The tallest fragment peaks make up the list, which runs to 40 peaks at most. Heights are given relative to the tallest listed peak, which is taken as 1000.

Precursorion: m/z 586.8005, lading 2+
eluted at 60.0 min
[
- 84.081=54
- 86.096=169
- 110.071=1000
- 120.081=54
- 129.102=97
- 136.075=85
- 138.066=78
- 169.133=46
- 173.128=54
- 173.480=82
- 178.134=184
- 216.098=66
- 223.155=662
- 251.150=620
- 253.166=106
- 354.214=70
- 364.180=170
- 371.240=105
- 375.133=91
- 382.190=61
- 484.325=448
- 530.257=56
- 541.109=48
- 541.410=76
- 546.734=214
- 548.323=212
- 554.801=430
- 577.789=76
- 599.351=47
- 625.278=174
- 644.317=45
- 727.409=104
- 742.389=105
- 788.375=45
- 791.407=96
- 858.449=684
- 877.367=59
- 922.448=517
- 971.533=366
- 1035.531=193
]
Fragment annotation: 86.096 L/I immonium, 110.071 H immonium, 223.155 a2, 251.150 b2, 364.180 b3-H2O, 371.240 y3-CH4SO, 375.133 int. MQD, 382.190 b3, 484.325 y4-CH4SO, 548.323 y4, 554.801 prec-CH4SO 2+, 577.789 prec-H2O 2+, 599.351 y5-CH4SO, 625.278 b5, 727.409 y6-CH4SO, 791.407 y6, 858.449 y7-CH4SO, 922.448 y7, 971.533 y8-CH4SO, 1035.531 y8
Leading candidate: HLMQDLRM[Oxidation]L
Est. probability: 0.99
Elemental formula: C49H85N15O14S2; Precursor error: +1.9 ppm; Explained intensity: 79%; Bond coverage: 4 of 8; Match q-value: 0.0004; Species: Homo sapiens

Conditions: Organism of origin: Homo sapiens. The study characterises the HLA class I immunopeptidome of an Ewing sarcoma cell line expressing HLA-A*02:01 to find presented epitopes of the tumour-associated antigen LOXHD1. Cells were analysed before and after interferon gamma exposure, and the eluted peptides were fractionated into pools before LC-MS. Experimental condition: run type: fraction series; strain: SK-N-MC expressing HLA-A*02:01; material: cells; health: Ewing sarcoma; treatment: interferon gamma; dose: 100 IU/mL; time: 24 h; extract: HLA class I peptides (bb7.2 immunoprecipitation); fraction: 7. The peptides went into the measurement without being digested by a protease. Instrument used: Orbitrap Fusion. Fragmentation used: HCD.